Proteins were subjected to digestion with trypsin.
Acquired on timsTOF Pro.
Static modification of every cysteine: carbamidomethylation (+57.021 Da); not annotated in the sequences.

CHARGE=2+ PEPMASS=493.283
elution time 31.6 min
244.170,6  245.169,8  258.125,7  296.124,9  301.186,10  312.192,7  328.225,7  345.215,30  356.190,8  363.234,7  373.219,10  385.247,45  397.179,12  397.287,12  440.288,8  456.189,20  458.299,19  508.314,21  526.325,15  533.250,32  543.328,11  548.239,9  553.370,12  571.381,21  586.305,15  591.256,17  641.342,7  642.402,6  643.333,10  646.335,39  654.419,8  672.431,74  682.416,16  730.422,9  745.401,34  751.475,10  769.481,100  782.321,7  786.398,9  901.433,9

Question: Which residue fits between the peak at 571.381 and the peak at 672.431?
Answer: Subtraction gives 101.050, which matches the residue mass of threonine (T) (101.048).

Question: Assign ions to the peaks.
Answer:
| m/z | ion |
|---|---|
| 244.17 | y(2) +PK |
| 345.22 | y(3) +T |
| 458.30 | y(4) +L |
| 571.38 | y(5) +I |
| 672.43 | y(6) +T |
| 769.48 | y(7) +P |
| 385.25 | y(7)^2 |
| 641.34 | b(6) |
| 440.29 | y(4)-H2O |
| 553.37 | y(5)-H2O |
| 654.42 | y(6)-H2O |
| 751.48 | y(7)-H2O |
| 296.12 | b(3)-H2O |
| 397.18 | b(4)-H2O |
| 312.19 | int. PTI |
| 328.23 | int. TIL |
| 526.33 | int. PTILT |

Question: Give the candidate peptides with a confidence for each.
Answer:
#1 TDPTILTPK	99%

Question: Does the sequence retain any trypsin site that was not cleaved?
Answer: The peptide contains none.

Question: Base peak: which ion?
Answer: m/z: 769.481 | Ion: y(7) | Description: the last 7 residues (PTILTPK), charge 1+

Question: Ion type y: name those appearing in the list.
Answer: y2, y3, y4, y5, y6 and y7.